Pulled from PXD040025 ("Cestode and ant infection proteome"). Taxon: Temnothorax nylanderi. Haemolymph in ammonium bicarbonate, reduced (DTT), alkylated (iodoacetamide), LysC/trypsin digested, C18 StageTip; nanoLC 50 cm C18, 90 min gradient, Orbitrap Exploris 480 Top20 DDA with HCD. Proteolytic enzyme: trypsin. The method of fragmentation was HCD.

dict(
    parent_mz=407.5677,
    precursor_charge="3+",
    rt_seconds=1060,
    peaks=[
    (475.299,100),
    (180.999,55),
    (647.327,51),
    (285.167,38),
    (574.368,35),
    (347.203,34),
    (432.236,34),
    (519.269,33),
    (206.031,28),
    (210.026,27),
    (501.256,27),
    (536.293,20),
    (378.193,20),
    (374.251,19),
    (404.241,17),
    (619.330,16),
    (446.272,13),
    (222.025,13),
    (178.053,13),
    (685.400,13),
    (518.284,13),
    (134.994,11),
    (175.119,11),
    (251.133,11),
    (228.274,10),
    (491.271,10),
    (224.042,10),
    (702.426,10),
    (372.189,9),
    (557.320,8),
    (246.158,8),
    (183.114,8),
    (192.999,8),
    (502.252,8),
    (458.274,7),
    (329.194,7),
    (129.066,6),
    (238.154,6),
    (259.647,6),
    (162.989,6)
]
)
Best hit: RQFSQVTARK [secure]
Formula: C52H89N19O15 | Mass error: +2.2 ppm | Share of listed intensity explained: 56% | Bonds covered: 6 of 9 | Observed mass: 1219.681 Da | Residues whose order the peaks leave open: R1-Q2, A8-K10
Interpreted peaks:
475.299 → y4
647.327 → b5
285.167 → b2
574.368 → y5
432.236 → b3
519.269 → b4
501.256 → b4-H2O
374.251 → y3
404.241 → a3
619.330 → a5
685.400 → y6-NH3
251.133 → b4-H2O++
491.271 → a4
702.426 → y6
458.274 → y4-NH3
329.194 → int TAR
238.154 → y4++